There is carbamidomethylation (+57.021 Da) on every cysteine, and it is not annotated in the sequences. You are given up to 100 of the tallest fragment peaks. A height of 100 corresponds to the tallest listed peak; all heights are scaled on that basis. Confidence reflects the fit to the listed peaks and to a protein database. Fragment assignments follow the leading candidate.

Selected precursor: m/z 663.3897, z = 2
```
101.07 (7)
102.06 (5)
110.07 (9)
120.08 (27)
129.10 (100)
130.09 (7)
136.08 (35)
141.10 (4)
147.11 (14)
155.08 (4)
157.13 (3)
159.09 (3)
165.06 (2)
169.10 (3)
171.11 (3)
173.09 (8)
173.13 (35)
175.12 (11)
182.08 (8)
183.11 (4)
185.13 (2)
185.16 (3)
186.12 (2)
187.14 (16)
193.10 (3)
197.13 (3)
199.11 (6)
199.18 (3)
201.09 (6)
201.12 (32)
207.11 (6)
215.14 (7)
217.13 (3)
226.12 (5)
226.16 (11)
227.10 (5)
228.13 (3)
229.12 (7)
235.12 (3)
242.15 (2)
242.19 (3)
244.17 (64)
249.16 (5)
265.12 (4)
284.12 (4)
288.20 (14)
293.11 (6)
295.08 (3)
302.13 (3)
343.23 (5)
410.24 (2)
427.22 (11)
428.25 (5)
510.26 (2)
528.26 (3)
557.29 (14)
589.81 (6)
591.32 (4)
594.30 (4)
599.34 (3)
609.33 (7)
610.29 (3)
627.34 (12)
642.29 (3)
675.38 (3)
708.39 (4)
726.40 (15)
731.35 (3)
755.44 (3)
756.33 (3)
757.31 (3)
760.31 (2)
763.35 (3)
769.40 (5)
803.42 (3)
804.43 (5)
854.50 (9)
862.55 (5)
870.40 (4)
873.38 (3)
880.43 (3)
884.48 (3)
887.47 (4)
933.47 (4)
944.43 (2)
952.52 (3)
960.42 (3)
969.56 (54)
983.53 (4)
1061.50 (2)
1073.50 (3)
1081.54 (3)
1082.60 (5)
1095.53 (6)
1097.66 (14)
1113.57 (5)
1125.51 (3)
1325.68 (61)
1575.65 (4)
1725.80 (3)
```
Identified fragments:
  147.11 y1
  244.17 y2
  343.23 y3
  969.56 y9
  1097.66 y10
  229.12 b2
  884.48 b8
  1082.60 b10
  129.10 y1-H2O
  130.09 y1-NH3
  226.16 y2-H2O
  854.50 y8-H2O
  201.12 a2
  427.22 internal PTLD
  528.26 internal PTLDT
  627.34 internal PTLDTV
Ranked matches:
#1 DIKPTLDTVVPK [99%]
Modified residues: none
Theoretical neutral mass: 1324.7602 Da
Explained intensity: 40%
Protein match: Major facilitator superfamily (MFS) profile domain-containing protein (SMACR_01480, A0A8S8ZND5)
Position in protein: 20-31
Species: Sordaria macrospora
Measured neutral mass: 1324.765 Da
Stretches of unproven order: D1-I2, P4-T8

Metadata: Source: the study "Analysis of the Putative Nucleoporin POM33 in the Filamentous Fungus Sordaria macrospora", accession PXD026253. Source species: Sordaria macrospora. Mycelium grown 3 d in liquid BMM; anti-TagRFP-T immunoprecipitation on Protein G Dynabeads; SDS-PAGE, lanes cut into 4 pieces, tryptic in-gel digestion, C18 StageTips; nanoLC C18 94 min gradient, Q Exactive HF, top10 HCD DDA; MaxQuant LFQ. Digestion of the proteins employed trypsin. The instrument used was Q Exactive HF. Charge deconvolution was applied to those fragments whose charge was readable.